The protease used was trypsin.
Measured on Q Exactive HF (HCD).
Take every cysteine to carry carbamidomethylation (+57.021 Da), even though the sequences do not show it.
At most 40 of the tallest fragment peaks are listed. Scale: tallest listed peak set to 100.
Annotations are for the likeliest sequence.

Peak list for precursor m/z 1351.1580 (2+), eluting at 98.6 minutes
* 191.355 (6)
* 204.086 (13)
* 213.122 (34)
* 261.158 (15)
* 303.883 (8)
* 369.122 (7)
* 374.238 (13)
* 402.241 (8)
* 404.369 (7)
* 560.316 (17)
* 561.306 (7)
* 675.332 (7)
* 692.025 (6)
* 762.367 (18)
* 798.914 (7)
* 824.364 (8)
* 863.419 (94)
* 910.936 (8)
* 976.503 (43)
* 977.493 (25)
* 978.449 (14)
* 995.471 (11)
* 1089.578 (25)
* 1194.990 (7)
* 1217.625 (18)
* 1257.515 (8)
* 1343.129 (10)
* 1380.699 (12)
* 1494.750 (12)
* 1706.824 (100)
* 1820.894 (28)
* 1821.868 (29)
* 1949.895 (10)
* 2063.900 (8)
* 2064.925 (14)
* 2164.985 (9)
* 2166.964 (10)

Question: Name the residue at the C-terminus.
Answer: R (arginine).

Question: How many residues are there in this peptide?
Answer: It has 23 residues.

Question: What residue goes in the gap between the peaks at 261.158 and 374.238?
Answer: The peaks are 113.080 apart, matching leucine or isoleucine (L/I) with residue mass 113.084.

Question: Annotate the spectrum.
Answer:
  261.158 b2
  374.238 b3
  402.241 y3
  560.316 y5
  675.332 y6
  762.367 y7
  863.419 y8
  910.936 y16++
  976.503 y9
  978.449 b8-NH3
  995.471 b8
  1089.578 y10
  1217.625 y11
  1380.699 y12
  1494.750 y13
  1706.824 y15
  1820.894 y16
  1821.868 b15-NH3
  1949.895 y17
  2164.985 y19

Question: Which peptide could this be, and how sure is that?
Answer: FLLYTNENPDNYQLITSDASNIR, confident, 99%